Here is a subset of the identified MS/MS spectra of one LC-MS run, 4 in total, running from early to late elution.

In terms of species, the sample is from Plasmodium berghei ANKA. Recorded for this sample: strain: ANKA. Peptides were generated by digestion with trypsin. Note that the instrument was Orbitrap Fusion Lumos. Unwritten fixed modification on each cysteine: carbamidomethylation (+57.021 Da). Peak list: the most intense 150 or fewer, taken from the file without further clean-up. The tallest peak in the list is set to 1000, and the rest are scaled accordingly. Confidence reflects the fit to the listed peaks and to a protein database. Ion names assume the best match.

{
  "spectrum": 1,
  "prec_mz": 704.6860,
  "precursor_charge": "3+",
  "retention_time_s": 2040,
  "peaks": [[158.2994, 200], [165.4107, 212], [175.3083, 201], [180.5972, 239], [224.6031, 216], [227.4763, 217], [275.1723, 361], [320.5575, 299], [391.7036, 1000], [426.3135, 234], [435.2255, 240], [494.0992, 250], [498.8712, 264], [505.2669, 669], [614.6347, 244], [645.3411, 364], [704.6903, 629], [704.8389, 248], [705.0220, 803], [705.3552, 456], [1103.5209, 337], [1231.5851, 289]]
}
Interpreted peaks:
275.17 y3
391.70 b6 2+
505.27 b8 2+
645.34 b5
704.69 parent 3+
705.02 parent 3+ 13C
705.36 parent 3+ 13C2
1103.52 y11
1231.59 y12
Possible sequences:
1. M[Oxidation]REIVHVQAGQCGNQIGAK, 90%
Mods: oxidation on M1 | Backbone bonds with an ion: 5 of 18 | Protein match: Tubulin beta chain (PBANKA_1206900, A0A509ATN3) | Residues: 1-19 | Protein's organism: Plasmodium berghei | Precursor neutral mass: 2111.036 Da | Residues whose order the peaks leave open: M1-V5, A9-I16, G17-K19

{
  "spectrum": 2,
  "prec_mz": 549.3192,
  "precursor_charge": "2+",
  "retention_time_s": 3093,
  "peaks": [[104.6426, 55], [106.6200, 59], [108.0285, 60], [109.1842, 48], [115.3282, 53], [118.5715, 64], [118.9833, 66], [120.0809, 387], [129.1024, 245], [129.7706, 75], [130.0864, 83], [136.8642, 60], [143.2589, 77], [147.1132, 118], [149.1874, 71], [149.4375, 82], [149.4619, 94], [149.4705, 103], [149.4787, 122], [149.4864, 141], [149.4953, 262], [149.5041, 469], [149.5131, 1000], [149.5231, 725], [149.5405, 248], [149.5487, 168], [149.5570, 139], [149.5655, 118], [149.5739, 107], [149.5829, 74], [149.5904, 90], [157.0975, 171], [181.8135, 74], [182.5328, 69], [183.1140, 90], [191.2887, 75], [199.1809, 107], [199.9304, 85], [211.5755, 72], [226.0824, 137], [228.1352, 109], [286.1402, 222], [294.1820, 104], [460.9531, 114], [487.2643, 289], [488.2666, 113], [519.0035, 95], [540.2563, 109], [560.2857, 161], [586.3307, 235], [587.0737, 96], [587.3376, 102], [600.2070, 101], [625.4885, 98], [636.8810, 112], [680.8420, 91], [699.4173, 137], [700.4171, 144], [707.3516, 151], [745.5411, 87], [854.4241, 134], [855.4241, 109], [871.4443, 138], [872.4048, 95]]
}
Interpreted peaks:
129.10 a2
157.10 b2
286.14 b3
487.26 y5
488.27 y5 13C
586.33 y6
587.34 y6 13C
699.42 y7
Possible sequences:
1. GVEIIVGTPGR, 85%
2. none of these, 15%
Mods: none | Backbone bonds with an ion: 5 of 10 | Protein match: RNA helicase (PBANKA_1108300, A0A509ALN9) | Residues: 692-702 | Protein's organism: Plasmodium berghei | Precursor neutral mass: 1096.624 Da | Residues whose order the peaks leave open: G1-V2, G7-R11

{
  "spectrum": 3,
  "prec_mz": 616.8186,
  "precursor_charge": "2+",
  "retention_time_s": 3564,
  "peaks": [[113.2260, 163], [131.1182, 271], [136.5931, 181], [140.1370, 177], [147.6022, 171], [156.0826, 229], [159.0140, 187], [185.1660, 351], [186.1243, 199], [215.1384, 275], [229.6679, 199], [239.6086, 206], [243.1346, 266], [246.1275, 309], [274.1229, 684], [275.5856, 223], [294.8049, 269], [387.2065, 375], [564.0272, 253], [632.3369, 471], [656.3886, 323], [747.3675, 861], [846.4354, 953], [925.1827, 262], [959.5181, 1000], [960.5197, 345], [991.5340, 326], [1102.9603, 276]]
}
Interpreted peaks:
246.13 a2
274.12 b2
387.21 b3
632.34 y6
747.37 y7
846.44 y8
959.52 y9
960.52 y9 13C
Possible sequences:
1. LCLVDLAGSER, 90%
Mods: only the fixed ones | Backbone bonds with an ion: 4 of 10 | Protein match: Kinesin, putative (PBANKA_1458800, A0A509AVN2) | Residues: 380-390 | Protein's organism: Plasmodium berghei | Precursor neutral mass: 1231.623 Da | Residues whose order the peaks leave open: L1-C2, L6-R11

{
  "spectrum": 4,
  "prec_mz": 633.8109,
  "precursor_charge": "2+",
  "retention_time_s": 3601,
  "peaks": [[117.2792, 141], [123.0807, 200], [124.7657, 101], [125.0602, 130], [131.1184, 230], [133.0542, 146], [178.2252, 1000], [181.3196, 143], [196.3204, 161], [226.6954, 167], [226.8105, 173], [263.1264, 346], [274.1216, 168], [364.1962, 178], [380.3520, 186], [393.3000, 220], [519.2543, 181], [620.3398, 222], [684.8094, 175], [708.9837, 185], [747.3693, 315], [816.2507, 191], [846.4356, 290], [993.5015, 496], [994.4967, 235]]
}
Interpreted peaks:
274.12 b2
519.25 y5
747.37 y7
846.44 y8
993.50 y9
994.50 y9 13C
Possible sequences:
1. LCFVDLAGSER, 90%
Mods: only the fixed ones | Backbone bonds with an ion: 4 of 10 | Protein match: Kinesin-8, putative (PBANKA_0805900, A0A509AIB9) | Residues: 670-680 | Protein's organism: Plasmodium berghei | Precursor neutral mass: 1265.607 Da | Residues whose order the peaks leave open: L1-C2, D5-L6, A7-R11